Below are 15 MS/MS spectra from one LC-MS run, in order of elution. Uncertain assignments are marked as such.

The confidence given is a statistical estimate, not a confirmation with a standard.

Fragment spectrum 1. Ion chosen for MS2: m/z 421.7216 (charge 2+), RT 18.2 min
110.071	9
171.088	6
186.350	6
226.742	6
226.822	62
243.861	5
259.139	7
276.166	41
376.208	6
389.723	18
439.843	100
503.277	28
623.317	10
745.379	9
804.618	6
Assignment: no reliable match

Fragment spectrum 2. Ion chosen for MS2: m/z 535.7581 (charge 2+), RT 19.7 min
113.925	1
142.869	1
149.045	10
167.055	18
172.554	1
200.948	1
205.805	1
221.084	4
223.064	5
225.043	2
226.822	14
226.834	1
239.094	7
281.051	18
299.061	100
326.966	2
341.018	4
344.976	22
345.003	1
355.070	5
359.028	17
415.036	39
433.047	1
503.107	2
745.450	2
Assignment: unidentified

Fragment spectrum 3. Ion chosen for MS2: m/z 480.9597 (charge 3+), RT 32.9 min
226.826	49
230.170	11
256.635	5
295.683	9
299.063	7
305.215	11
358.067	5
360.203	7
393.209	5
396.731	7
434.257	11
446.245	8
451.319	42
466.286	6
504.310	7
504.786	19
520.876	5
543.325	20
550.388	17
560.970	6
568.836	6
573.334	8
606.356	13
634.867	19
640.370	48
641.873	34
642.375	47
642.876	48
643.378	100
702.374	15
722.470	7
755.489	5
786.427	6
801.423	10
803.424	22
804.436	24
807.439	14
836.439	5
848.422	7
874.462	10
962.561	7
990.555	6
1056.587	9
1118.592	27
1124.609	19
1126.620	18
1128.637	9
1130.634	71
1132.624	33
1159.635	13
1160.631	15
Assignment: (tmtpro)-ERETAVK(tmtpro)
Match probability: 0.75
Labelled peaks:
295.683: b2++
305.215: whole tag
360.203: b3++
434.257: b1
446.245: b5++
451.319: y1
504.310: y6++
550.388: y2
573.334: b2-NH3
702.374: b3-NH3
722.470: y4
803.424: b4-NH3
874.462: b5-NH3
962.561: a6
990.555: b6

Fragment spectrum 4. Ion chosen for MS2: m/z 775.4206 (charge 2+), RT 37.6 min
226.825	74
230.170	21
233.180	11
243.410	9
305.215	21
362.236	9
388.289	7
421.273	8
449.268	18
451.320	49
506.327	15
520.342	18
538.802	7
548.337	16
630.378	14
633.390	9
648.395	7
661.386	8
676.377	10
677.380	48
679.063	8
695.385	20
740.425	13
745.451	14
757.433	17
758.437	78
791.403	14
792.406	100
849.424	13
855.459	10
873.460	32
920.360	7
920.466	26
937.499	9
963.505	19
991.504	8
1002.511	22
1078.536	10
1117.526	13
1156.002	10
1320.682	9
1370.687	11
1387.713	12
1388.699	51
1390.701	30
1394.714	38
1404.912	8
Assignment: unassigned

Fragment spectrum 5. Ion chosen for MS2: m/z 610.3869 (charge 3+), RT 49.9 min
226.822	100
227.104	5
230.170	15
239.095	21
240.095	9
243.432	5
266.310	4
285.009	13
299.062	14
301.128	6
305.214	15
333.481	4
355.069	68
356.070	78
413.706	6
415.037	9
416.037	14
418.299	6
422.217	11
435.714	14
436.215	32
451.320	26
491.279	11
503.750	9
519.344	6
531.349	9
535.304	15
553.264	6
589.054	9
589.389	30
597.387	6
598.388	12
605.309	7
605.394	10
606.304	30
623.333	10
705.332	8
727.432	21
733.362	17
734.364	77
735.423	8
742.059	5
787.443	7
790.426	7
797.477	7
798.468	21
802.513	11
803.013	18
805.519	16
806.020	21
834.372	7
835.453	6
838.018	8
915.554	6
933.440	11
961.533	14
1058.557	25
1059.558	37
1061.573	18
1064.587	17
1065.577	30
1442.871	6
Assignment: unknown
Seems to contain ions of: (tmtpro)-ADDQHYAEFK(tmtpro)/3 at m/z 611.32, with y1 451.320, b2 491.279, y2 598.388, b3 606.304, y3 727.432, b4 734.364, y4 798.468, y5 961.533

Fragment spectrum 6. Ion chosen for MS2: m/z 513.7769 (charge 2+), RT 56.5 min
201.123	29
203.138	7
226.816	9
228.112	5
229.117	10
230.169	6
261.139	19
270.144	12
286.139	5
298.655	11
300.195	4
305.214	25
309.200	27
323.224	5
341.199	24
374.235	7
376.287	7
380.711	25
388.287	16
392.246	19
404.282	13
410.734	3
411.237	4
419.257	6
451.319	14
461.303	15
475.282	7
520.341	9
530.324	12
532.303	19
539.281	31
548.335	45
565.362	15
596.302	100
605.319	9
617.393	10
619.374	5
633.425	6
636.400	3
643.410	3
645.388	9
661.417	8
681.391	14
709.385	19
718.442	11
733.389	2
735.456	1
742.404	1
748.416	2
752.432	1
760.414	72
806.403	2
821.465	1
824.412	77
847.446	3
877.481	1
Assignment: (tmtpro)-SM(ox)GIDIA
Match probability: 0.70
Labelled peaks:
203.138: y2
286.139: int. GID
305.214: whole tag
392.246: b1
475.282: b2-CH4SO
532.303: b3-CH4SO
539.281: b2
596.302: b3
645.388: b4-CH4SO
681.391: a4
709.385: b4
760.414: b5-CH4SO
806.403: b5-H2O
824.412: b5
Likely also present: (tmtpro)-VGSLGWANK(tmtpro)/3 at m/z 513.98, with y1 451.319, b2 461.303, b3 548.335, y2 565.362, y3 636.400, b4 661.417, b5 718.442

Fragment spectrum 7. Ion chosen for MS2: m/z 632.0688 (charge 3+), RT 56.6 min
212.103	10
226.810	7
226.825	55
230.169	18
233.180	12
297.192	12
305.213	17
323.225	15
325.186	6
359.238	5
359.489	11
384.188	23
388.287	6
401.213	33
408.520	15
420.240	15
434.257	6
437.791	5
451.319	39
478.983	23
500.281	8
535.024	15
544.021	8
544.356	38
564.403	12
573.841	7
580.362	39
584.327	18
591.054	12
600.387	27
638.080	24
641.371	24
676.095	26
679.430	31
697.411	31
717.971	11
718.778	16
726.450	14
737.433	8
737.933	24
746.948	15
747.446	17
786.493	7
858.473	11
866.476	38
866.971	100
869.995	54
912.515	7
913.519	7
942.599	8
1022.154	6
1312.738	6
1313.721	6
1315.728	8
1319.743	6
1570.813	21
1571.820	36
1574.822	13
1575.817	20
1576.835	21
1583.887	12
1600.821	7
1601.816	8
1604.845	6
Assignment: no confident match

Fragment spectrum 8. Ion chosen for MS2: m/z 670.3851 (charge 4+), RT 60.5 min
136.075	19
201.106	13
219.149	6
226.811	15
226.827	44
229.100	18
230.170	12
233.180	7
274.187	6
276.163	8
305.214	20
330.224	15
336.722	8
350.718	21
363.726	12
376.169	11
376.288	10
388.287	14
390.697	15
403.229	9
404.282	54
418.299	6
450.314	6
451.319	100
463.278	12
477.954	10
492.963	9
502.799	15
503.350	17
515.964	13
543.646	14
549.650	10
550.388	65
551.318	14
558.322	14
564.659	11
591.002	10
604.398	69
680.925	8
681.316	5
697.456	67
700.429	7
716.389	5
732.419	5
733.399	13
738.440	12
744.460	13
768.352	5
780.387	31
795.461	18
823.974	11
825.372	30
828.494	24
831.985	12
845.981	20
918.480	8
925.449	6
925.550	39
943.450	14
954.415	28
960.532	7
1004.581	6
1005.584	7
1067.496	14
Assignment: unassigned
Seems to contain ions of: (tmtpro)-VM(ox)NDYLEGSYDEVR/3 at m/z 670.65, with y2 274.187, y3 403.229, b2 551.318, y5 681.316, y6 768.352, b4 780.387, y7 825.372, b5 943.450, y8 954.415, y9 1067.496

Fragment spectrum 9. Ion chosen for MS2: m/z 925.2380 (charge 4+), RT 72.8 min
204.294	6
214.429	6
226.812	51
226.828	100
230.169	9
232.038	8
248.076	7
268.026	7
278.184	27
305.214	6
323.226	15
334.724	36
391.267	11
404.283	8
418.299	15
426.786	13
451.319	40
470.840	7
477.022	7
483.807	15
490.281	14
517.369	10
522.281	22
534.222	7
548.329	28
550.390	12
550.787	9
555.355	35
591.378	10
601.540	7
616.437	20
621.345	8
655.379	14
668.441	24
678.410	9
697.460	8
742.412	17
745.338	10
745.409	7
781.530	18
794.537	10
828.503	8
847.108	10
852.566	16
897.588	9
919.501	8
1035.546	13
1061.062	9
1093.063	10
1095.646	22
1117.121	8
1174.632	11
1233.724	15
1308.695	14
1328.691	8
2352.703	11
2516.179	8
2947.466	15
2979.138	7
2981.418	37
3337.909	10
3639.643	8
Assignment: not identified

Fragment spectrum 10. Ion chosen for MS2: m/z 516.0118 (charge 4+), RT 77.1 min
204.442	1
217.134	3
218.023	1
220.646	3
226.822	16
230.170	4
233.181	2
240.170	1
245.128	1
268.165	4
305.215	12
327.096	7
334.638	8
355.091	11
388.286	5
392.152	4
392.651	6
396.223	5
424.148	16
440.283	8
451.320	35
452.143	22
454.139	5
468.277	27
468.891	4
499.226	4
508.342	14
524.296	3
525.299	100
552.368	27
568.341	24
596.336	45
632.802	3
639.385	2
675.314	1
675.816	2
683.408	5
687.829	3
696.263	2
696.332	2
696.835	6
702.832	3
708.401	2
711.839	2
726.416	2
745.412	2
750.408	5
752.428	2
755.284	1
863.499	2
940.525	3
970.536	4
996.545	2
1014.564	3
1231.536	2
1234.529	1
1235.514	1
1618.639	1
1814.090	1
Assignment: unknown

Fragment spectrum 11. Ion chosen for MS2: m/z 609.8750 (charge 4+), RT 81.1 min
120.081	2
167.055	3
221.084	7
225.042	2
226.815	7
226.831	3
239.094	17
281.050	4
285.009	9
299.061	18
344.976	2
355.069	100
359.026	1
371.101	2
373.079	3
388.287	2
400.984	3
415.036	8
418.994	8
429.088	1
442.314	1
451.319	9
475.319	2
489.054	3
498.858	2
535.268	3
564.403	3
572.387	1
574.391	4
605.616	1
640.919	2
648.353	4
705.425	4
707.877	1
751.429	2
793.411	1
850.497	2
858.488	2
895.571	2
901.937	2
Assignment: (tmtpro)-DDIPLLANHFLK(tmtpro)K(tmtpro)
Match probability: 0.85
Chemical formula: C95[13C]21H189N21[15N]6O28
Theoretical neutral mass: 2435.4722 Da
Precursor error: -0.5 ppm
Residues the ladder does not order: D1-D2, P4-L5, L6-N8
Labelled peaks:
120.081: immonium F
442.314: y2++
451.319: y1
498.858: y3++
535.268: b2
572.387: y4++
605.616: precursor-NH3++++
640.919: y5++
648.353: b3
858.488: b5

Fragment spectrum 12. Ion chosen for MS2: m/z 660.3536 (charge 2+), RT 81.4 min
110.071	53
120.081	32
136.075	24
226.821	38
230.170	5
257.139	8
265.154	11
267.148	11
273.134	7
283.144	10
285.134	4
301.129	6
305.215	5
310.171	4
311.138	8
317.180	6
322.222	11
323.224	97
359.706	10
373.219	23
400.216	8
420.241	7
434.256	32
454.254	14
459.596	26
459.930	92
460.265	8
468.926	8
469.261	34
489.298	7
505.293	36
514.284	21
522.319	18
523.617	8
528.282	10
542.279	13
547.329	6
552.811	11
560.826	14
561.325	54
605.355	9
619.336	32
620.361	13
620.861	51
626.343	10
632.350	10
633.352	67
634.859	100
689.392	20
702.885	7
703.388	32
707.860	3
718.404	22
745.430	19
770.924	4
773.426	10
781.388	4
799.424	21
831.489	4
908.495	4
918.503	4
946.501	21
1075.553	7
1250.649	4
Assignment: unknown

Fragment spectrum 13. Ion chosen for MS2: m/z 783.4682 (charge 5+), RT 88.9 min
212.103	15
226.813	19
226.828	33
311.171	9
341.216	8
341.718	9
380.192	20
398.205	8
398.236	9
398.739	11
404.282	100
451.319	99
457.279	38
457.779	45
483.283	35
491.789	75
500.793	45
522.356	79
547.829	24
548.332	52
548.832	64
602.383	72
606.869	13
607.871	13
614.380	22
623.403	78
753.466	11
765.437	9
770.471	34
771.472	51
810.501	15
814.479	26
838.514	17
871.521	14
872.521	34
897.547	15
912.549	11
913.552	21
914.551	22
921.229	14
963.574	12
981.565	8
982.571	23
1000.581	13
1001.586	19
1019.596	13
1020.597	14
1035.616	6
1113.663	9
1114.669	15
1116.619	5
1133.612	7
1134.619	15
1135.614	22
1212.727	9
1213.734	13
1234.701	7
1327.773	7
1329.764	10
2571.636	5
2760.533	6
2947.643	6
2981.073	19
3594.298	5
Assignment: unidentified
Seems to contain ions of: (tmtpro)-VPTPNVSLVDFTFTAK(tmtpro)/3 at m/z 782.12, with y1 451.319, y2 522.356, b3 602.383, y3 623.403, y4 770.471, y5 871.521, b6 912.549, y7 1133.612

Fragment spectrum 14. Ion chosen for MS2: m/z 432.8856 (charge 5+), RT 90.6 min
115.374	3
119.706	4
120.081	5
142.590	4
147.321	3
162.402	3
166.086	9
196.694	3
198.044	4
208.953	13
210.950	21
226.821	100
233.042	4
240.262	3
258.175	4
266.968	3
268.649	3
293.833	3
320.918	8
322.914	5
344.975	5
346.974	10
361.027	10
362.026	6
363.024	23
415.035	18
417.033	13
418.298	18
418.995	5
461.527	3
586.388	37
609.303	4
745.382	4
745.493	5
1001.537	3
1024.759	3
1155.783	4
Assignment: no confident match

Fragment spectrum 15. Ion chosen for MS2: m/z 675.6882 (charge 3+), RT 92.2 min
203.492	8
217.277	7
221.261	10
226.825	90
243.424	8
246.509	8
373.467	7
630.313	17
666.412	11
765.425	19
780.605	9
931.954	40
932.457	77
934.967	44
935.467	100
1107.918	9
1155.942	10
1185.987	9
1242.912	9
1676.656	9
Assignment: no confident match

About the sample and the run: Derived from Bdellovibrio bacteriovorus HD100. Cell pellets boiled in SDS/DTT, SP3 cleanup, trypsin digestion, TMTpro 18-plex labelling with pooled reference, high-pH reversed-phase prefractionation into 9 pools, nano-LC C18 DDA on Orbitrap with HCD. Sample conditions: strain: HD100 and K-12 MG1655; material: cell pellet; genotype: wild type; medium: Ca/HEPES buffer. The digestion used trypsin. Instrument of acquisition: Orbitrap Fusion Lumos.